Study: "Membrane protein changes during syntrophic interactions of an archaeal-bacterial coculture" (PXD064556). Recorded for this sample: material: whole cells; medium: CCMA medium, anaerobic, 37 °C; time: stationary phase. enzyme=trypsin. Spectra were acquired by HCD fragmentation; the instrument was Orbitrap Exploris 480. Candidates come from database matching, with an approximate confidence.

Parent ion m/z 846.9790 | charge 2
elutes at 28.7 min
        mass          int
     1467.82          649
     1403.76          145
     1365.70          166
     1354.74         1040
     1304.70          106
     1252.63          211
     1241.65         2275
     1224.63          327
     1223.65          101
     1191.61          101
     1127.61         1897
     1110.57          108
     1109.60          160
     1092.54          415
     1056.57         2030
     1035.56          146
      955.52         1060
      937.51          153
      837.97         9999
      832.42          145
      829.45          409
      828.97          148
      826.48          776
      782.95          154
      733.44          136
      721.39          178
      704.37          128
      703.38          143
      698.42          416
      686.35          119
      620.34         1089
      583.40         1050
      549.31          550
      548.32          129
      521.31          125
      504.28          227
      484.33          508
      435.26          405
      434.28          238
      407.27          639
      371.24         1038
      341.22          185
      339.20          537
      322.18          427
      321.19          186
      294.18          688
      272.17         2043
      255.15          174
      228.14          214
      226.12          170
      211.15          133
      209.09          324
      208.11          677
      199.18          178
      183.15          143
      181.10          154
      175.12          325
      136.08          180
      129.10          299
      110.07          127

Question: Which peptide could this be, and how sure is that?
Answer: {"QPILNATEQDVIVPR": "90%"}

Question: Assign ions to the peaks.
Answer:
- 175.12: y1
- 272.17: y2
- 371.24: y3
- 484.33: y4
- 583.40: y5
- 698.42: y6
- 826.48: y7
- 955.52: y8
- 1056.57: y9
- 1127.61: y10
- 1241.65: y11
- 1354.74: y12
- 1467.82: y13
- 782.95: y14++
- 226.12: b2
- 339.20: b3
- 255.15: y2-NH3
- 937.51: y8-H2O
- 1109.60: y10-H2O
- 1110.57: y10-NH3
- 1223.65: y11-H2O
- 1224.63: y11-NH3
- 208.11: b2-H2O
- 209.09: b2-NH3
- 321.19: b3-H2O
- 322.18: b3-NH3
- 434.28: b4-H2O
- 435.26: b4-NH3
- 548.32: b5-H2O
- 549.31: b5-NH3
- 620.34: b6-NH3
- 721.39: b7-NH3
- 1092.54: b10-H2O
- 1191.61: b11-H2O
- 1304.70: b12-H2O
- 1403.76: b13-H2O
- 837.97: p-H2O++
- 183.15: internal PI-CO
- 211.15: internal PI
- 228.14: internal LN
- 341.22: internal ILN

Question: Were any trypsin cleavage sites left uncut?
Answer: None were missed.

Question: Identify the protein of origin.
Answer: Arginine--tRNA ligase (argS, Q72CN5, Nitratidesulfovibrio vulgaris), residues 511 to 525.

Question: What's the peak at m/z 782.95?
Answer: The signal at m/z 782.95 corresponds to y14++, namely the last 14 residues (PILNATEQDVIVPR), charge 2+.